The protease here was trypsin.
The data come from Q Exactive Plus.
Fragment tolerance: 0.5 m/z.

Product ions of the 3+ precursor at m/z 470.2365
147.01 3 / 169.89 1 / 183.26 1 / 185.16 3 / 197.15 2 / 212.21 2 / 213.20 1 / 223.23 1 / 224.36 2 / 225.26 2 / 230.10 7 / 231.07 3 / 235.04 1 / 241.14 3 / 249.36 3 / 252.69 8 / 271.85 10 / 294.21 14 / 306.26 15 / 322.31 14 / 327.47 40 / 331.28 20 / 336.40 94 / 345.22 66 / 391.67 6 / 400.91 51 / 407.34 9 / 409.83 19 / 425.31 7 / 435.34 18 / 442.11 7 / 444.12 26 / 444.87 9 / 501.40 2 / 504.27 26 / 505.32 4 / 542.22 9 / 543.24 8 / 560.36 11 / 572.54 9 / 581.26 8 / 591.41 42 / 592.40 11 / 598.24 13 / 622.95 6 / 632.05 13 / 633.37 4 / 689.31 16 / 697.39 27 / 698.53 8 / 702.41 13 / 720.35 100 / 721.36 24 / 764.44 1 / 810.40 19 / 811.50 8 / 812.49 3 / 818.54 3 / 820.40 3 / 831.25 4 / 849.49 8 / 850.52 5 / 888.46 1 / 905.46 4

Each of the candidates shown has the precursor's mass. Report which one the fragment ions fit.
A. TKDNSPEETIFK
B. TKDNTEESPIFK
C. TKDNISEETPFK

B, i.e. TKDNTEESPIFK. A count of matched b and y ions gives 8 for A, 18 for B and 7 for C.

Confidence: firm
Peak annotations: 147.01 (y1); 252.69 (y4²⁺); 294.21 (y2); 336.40 (b6-H2O²⁺); 345.22 (b3 or b6²⁺); 400.91 (b7-H2O²⁺); 407.34 (y3); 409.83 (b7²⁺); 425.31 (y7²⁺); 504.27 (y4); 505.32 (y4 13C); 542.22 (b5-H2O); 560.36 (b5); 581.26 (y10-H2O²⁺); 591.41 (y5); 592.40 (y5 13C); 622.95 (b11-H2O²⁺); 632.05 (b11²⁺); 689.31 (b6); 702.41 (y6-H2O); 720.35 (y6); 721.36 (y6 13C); 849.49 (y7); 850.52 (y7 13C); 905.46 (b8)